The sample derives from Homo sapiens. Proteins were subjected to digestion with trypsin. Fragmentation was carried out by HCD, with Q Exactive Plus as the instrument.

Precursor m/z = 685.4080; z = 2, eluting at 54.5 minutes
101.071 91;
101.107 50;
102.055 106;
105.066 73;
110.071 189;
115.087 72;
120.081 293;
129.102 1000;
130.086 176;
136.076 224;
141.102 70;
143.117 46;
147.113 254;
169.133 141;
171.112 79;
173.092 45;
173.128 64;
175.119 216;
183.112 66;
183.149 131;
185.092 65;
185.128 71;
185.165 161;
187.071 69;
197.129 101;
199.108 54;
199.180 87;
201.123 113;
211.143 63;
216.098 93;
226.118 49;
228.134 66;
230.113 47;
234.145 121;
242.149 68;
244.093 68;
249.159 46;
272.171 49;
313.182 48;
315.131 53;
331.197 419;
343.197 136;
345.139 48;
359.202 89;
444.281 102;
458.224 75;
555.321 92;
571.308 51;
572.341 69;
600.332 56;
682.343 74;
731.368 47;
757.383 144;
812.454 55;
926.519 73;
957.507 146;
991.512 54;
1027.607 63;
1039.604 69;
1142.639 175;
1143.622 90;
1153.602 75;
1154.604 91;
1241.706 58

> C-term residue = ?
That is lysine (K).

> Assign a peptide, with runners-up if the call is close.
KVN(deam)GTAIIQLPSK 0.99

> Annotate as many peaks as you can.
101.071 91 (Imm-Q);
101.107 50 (a1+);
102.055 106 (n/a);
105.066 73 (n/a);
110.071 189 (n/a);
115.087 72 (n/a);
120.081 293 (n/a);
129.102 1000 (y1-H2O+);
130.086 176 (y1-NH3+);
136.076 224 (n/a);
141.102 70 (n/a);
143.117 46 (n/a);
147.113 254 (y1+);
169.133 141 (n/a);
171.112 79 (n/a);
173.092 45 (n/a);
173.128 64 (n/a);
175.119 216 (n/a);
183.112 66 (n/a);
183.149 131 (n/a);
185.092 65 (n/a);
185.128 71 (n/a);
185.165 161 (n/a);
187.071 69 (n/a);
197.129 101 (n/a);
199.108 54 (n/a);
199.180 87 (n/a);
201.123 113 (n/a);
211.143 63 (b2-NH3+);
216.098 93 (n/a);
226.118 49 (n/a);
228.134 66 (n/a);
230.113 47 (GTA internal);
234.145 121 (y2+);
242.149 68 (n/a);
244.093 68 (n/a);
249.159 46 (n/a);
272.171 49 (n/a);
313.182 48 (n/a);
315.131 53 (n/a);
331.197 419 (y3+);
343.197 136 (b3+);
345.139 48 (N(deam)GTA internal);
359.202 89 (n/a);
444.281 102 (y4+);
458.224 75 (n/a);
555.321 92 (n/a);
571.308 51 (n/a);
572.341 69 (y5+);
600.332 56 (n/a);
682.343 74 (n/a);
731.368 47 (n/a);
757.383 144 (n/a);
812.454 55 (n/a);
926.519 73 (n/a);
957.507 146 (n/a);
991.512 54 (n/a);
1027.607 63 (y10+);
1039.604 69 (b10+);
1142.639 175 (y11+);
1143.622 90 (n/a);
1153.602 75 (n/a);
1154.604 91 (n/a);
1241.706 58 (y12+)

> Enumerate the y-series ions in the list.
y1, y2, y3, y4, y5, y10, y11 and y12.

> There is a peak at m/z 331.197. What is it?
m/z 331.197 = y3+; the last 3 residues (PSK), charge 1+.